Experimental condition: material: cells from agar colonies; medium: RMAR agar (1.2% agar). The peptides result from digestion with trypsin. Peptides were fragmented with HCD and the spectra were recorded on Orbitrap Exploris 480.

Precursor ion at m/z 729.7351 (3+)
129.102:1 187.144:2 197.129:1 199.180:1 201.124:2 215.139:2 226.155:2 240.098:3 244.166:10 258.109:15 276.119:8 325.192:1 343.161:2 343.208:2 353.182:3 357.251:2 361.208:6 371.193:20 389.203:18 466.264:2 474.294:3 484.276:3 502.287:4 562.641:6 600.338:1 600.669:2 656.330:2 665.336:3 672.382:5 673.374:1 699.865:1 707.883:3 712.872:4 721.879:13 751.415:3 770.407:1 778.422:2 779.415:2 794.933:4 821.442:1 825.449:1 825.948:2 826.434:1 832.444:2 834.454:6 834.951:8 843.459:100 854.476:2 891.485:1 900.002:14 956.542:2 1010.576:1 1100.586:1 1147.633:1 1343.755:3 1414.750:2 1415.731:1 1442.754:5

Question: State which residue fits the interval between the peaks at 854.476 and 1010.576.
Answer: Subtraction gives 156.100, which matches the residue mass of arginine (R) (156.101).

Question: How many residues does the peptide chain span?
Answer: A total of 21 residues.

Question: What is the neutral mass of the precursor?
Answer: 2186.183 Da, obtained as 3 × (m/z − 1.00728).

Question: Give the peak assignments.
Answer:
y2 +PK: 244.166
y3 +L: 357.251
y8: 854.476
y9 +R: 1010.576
y10 +H: 1147.633
y12 +PV: 1343.755
y12++: 672.382
y14++ +GT: 751.415
y15++ +S: 794.933
y16++ +P: 843.459
y17++ +I: 900.002
y18++ +I: 956.542
b3 +SST: 276.119
b4 +I: 389.203
b5 +I: 502.287
y1-H2O: 129.102
y2-H2O: 226.155
y16-H2O++: 834.454
y16-NH3++: 834.951
y17-NH3++: 891.485
b3-H2O: 258.109
b4-H2O: 371.193
b5-H2O: 484.276
b9-H2O: 826.434
a4: 361.208
a5: 474.294
int TI-CO: 187.144
int PV: 197.129
int TI: 215.139
int PSGT: 343.161

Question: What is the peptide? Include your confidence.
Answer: SSTIIPSGTPVHRPNGQTLPK
Confidence in the match: 0.99